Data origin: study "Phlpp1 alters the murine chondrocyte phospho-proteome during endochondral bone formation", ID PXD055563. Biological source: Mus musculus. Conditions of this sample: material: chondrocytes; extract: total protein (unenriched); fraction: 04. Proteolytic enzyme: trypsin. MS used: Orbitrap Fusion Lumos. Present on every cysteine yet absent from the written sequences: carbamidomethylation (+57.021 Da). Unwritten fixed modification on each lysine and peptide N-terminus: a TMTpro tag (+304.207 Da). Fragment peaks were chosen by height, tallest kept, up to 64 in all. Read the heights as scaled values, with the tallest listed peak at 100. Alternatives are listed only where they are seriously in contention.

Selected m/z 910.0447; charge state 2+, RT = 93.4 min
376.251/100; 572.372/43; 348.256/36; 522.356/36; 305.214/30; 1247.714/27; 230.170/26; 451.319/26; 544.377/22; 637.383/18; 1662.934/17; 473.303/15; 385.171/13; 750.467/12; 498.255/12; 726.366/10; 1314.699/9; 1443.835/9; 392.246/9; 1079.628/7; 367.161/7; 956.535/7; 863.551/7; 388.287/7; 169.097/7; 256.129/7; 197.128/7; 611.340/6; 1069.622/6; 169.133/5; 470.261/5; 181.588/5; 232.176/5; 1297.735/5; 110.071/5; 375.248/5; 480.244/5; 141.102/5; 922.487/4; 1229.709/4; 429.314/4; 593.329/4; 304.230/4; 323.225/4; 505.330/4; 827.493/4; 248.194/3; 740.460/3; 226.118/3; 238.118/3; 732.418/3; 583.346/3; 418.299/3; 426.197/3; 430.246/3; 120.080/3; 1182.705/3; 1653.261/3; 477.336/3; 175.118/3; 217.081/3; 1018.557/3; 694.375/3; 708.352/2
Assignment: APVPASELLDAK
ID confidence: 99%
PTMs: only the fixed ones
Monoisotopic mass: 1818.0748 Da
Precursor mass error: +0.0 ppm
Explained intensity: 74%
Backbone bonds with an ion: 10 of 11
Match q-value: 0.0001
Source protein: Plectin (Plec, Q9QXS1)
Observed mass: 1818.075 Da
Residues the ladder does not order: P4-A5
Annotation: 451.319 -> y1, 522.356 -> y2, 637.383 -> y3, 750.467 -> y4, 863.551 -> y5, 1079.628 -> y7, 1247.714 -> y9, 1443.835 -> y11, 376.251 -> b1, 473.303 -> b2, 572.372 -> b3, 740.460 -> b5, 827.493 -> b6, 956.535 -> b7, 1069.622 -> b8, 1182.705 -> b9, 1297.735 -> b10, 505.330 -> y2-NH3, 1229.709 -> y9-H2O, 348.256 -> a1, 544.377 -> a3, 141.102 -> internal PA-CO, 169.097 -> internal PA, 169.133 -> internal PV-CO, 197.128 -> internal PV, 217.081 -> internal SE, 238.118 -> internal PAS-H2O, 256.129 -> internal PAS, 385.171 -> internal PASE, 498.255 -> internal PASEL, 611.340 -> internal PASELL, 305.214 -> whole tag